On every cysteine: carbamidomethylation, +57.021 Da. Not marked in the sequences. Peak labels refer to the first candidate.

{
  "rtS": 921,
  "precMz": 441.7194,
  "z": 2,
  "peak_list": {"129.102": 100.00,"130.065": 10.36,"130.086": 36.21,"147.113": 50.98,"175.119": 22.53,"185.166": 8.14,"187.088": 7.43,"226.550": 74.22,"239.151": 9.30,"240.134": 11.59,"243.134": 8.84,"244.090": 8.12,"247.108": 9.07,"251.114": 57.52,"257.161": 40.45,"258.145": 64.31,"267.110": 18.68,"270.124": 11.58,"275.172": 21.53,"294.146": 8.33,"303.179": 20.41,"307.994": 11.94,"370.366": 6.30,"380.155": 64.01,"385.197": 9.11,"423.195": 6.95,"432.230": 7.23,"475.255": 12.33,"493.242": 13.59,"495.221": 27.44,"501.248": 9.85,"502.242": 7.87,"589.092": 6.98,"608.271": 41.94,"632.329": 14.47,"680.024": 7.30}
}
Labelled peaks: y1 +K = 147.113 | y2 +Q = 275.172 | y5 +ELD = 632.329 | y6++ +H = 385.197 | b2 +[Acetyl]-AH = 251.114 | b3 +E = 380.155 | b4 +L = 493.242 | b5 +D = 608.271 | y1-H2O = 129.102 | y1-NH3 = 130.086 | y2-H2O = 257.161 | y2-NH3 = 258.145 | int(EL) = 243.134 | int(HE) = 267.110 | int(HELD) = 495.221
What it could be:
1. [Acetyl]-AHELDQK (0.99)
Molecular formula: C37H59N11O14
Precursor error: -0.1 ppm
Matched intensity: 67%
Order not shown by the fragments: none

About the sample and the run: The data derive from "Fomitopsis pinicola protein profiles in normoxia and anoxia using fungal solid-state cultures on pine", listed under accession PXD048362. The sample is from Fomitopsis pinicola. The peptides come from proteins digested with trypsin. The instrument used was Orbitrap Exploris 480.